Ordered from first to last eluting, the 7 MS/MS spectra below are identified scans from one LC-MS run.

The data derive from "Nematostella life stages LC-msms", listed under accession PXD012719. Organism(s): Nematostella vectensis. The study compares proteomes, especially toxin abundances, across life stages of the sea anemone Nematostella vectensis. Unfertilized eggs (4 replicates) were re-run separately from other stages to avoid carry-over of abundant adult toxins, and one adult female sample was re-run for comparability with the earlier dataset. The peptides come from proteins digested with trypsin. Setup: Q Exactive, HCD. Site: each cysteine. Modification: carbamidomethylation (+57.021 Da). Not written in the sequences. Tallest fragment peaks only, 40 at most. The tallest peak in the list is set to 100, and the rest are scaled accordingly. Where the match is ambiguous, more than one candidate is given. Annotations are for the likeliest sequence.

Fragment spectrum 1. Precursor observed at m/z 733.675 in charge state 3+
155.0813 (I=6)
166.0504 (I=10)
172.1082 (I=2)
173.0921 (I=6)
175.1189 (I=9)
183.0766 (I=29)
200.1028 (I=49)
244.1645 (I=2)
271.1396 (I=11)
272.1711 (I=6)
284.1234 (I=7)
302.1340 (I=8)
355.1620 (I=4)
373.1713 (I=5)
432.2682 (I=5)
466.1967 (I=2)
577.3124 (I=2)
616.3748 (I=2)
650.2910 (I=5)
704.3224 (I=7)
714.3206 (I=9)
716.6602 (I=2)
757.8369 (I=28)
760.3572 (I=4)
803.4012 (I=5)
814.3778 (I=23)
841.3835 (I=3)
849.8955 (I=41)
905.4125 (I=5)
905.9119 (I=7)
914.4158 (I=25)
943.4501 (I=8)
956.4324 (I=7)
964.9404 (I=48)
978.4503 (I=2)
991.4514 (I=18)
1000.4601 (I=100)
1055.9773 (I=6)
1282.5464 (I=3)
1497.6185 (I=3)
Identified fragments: 175.1189 -> y1, 432.2682 -> y3, 650.2910 -> y10(2+), 714.3206 -> y11(2+), 757.8369 -> y12(2+), 814.3778 -> y13(2+), 849.8955 -> y14(2+), 914.4158 -> y15(2+), 964.9404 -> y16(2+), 1000.4601 -> y17(2+), 200.1028 -> b2, 271.1396 -> b3, 760.3572 -> y6-17, 1282.5464 -> y10-17, 841.3835 -> y14-17(2+), 905.4125 -> y15-18(2+), 905.9119 -> y15-17(2+), 956.4324 -> y16-17(2+), 991.4514 -> y17-18(2+), 1055.9773 -> y18-17(2+), 183.0766 -> b2-17, 355.1620 -> b4-17, 172.1082 -> a2, 155.0813 -> int. AT-18, 173.0921 -> int. AT, 284.1234 -> int. ATE-18, 302.1340 -> int. ATE, 373.1713 -> int. ATEA
Leading candidate: AQATEALSQCNTFSEETRR
Certainty: secure, 99%
Protein match: leucine--tRNA ligase (NEMVEDRAFT_v1g107058, A7S766)

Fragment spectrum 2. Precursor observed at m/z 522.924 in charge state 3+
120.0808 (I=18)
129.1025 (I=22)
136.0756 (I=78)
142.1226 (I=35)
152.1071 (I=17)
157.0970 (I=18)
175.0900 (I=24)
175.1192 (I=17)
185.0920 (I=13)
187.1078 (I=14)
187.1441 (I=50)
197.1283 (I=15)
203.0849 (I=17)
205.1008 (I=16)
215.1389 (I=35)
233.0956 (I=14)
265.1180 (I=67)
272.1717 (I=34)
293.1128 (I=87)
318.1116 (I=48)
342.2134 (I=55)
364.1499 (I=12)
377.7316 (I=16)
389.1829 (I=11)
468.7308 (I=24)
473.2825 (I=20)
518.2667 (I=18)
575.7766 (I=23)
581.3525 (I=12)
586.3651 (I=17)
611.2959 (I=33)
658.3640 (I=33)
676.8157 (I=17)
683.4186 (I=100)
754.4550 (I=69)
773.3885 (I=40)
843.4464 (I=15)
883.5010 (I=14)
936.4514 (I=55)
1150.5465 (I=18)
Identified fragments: 175.1192 -> y1, 272.1717 -> y2, 658.3640 -> y6, 773.3885 -> y7, 936.4514 -> y8, 468.7308 -> y8(2+), 518.2667 -> y9(2+), 1150.5465 -> y10, 575.7766 -> y10(2+), 611.2959 -> y11(2+), 676.8157 -> y12(2+), 215.1389 -> b2, 197.1283 -> b2-18, 187.1441 -> a2, 318.1116 -> int. MAD, 136.0756 -> imm(Y)
Leading candidate: LTMADVYDSNGKPR
Certainty: secure, 99%
Likely interfering peptide: YEAPLINAR, 2+, precursor 523.79. Ions: 293.1128 -> b2, 364.1499 -> b3, 473.2825 -> y4, 586.3651 -> y5, 683.4186 -> y6, 754.4550 -> y7, 883.5010 -> y8

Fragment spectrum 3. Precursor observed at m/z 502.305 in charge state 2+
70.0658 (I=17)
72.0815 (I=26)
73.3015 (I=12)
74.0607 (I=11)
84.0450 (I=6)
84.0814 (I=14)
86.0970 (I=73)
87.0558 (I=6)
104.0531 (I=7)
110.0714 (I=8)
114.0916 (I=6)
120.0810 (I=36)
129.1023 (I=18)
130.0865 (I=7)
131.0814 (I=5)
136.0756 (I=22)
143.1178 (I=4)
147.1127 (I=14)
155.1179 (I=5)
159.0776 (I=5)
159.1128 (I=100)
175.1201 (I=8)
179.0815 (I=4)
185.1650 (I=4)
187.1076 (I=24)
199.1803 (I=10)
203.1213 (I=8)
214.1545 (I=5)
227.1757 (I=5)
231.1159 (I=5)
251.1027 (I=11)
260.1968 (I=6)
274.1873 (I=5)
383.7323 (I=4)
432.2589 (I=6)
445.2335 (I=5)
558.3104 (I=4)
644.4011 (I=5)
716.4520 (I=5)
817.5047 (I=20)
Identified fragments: 147.1127 -> y1, 260.1968 -> y2, 716.4520 -> y6, 817.5047 -> y7, 187.1076 -> b2, 129.1023 -> y1-18, 130.0865 -> y1-17, 159.1128 -> a2, 199.1803 -> int. LL-28, 227.1757 -> int. LL, 72.0815 -> imm(V), 74.0607 -> imm(T), 84.0450 -> imm(E-18), 84.0814 -> imm(K-17), 86.0970 -> imm(L/I)
Leading candidate: SVTTELLIK
Certainty: secure, 99%
Protein match: Citrate synthase (NEMVEDRAFT_v1g82156, A7RI62)

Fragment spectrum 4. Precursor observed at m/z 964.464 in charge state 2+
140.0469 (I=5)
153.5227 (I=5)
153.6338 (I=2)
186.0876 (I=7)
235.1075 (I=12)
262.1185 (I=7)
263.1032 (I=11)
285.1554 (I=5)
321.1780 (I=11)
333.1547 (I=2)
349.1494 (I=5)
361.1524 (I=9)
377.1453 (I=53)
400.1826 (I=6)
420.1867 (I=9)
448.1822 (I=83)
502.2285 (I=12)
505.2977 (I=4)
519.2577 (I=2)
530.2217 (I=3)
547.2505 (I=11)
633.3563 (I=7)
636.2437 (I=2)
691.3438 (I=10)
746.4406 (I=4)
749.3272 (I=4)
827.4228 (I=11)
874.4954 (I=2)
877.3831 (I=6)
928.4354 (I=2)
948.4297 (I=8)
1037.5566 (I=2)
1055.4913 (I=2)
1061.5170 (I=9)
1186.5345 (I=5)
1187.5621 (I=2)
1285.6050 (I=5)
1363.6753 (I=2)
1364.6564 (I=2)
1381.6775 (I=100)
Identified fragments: 321.1780 -> y3, 505.2977 -> y5, 633.3563 -> y6, 746.4406 -> y7, 874.4954 -> y8, 1037.5566 -> y9, 1381.6775 -> y12, 691.3438 -> y12(2+), 263.1032 -> b2, 377.1453 -> b3, 448.1822 -> b4, 547.2505 -> b5, 1363.6753 -> y12-18, 1364.6564 -> y12-17, 530.2217 -> b5-17, 235.1075 -> a2, 349.1494 -> a3, 420.1867 -> a4, 519.2577 -> a5, 186.0876 -> int. NA, 262.1185 -> int. FN, 285.1554 -> int. NAV, 333.1547 -> int. FNA, 636.2437 -> int. PSCYQ, 749.3272 -> int. PSCYQL
Leading candidate: DFNAVPSCYQLQAISSK
Certainty: secure, 99%
Protein match: NACHT domain-containing protein (NEMVEDRAFT_v1g94204, A7RUS0)

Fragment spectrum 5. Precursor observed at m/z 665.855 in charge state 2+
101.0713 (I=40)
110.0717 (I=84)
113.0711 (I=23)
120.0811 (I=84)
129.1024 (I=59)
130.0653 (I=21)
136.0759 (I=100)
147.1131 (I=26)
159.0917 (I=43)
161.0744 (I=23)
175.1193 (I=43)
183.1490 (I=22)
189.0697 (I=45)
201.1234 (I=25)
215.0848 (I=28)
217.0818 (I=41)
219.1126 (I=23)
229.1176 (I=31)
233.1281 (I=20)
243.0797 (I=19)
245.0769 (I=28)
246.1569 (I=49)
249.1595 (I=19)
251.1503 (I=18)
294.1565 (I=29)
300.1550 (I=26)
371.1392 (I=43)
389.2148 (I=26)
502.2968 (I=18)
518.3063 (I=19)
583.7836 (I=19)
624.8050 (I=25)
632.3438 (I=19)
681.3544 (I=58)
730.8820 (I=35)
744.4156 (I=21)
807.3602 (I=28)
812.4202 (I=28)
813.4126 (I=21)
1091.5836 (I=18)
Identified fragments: 147.1131 -> y1, 389.2148 -> y4, 502.2968 -> y5, 189.0697 -> b2, 129.1024 -> y1-18, 161.0744 -> a2
Leading candidate: GMVEAVELIANGK
Certainty: probable, 90%
Protein match: 10-formyltetrahydrofolate dehydrogenase (NEMVEDRAFT_v1g200699, A7RQR3)

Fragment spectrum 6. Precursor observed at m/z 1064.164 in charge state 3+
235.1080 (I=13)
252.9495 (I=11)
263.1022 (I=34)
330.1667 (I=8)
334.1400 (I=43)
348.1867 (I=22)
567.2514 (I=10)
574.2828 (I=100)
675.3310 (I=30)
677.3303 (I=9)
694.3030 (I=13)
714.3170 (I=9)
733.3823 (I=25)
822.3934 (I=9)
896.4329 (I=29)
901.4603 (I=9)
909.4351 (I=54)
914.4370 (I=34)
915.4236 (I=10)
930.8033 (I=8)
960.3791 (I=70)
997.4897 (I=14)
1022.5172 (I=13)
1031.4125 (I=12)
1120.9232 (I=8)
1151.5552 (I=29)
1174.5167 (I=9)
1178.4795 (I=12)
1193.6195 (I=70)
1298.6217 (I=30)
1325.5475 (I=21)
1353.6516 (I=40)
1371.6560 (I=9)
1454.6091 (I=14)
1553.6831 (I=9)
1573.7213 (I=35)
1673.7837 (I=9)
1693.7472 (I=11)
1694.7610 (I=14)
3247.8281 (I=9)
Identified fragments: 733.3823 -> y6, 896.4329 -> y7, 997.4897 -> y8, 1193.6195 -> y10, 1353.6516 -> y11, 677.3303 -> y11(2+), 1573.7213 -> y13, 567.2514 -> b5, 714.3170 -> b6, 914.4370 -> b8, 694.3030 -> b12-18(2+)
Leading candidate: HENSVFTVM[+15.9949]ENTLVGYCPVTYTTLNER
Certainty: probable, 90%
Protein match: Vitellogenin (NEMVEDRAFT_v1g205229, A7S177)

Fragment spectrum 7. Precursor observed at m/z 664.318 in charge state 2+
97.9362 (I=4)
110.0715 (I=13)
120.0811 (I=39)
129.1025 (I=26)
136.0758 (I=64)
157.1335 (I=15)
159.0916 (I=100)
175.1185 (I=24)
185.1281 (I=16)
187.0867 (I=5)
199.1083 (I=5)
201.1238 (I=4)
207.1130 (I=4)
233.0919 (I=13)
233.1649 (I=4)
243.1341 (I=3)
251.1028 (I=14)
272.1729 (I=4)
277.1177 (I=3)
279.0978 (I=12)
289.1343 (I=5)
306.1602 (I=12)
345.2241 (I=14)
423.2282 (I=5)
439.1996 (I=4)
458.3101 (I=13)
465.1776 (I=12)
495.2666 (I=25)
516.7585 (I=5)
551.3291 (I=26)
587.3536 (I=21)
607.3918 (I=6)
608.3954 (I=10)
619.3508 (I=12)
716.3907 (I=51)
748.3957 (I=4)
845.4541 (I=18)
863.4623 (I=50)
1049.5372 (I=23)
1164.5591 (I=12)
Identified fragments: 175.1185 -> y1, 345.2241 -> y3, 458.3101 -> y4, 587.3536 -> y5, 716.3907 -> y6, 863.4623 -> y7, 1049.5372 -> y8, 1164.5591 -> y9, 279.0978 -> b2, 465.1776 -> b3, 845.4541 -> y7-18, 423.2282 -> y7-18(2+), 516.7585 -> y8-17(2+), 251.1028 -> a2, 243.1341 -> int. EL, 277.1177 -> int. FE, 120.0811 -> imm(F), 136.0758 -> imm(Y), 159.0916 -> imm(W)
Leading candidate: YDWFEELGLR
Certainty: secure, 99%
Protein match: Nitric oxide synthase (NEMVEDRAFT_v1g110599, A7SA75)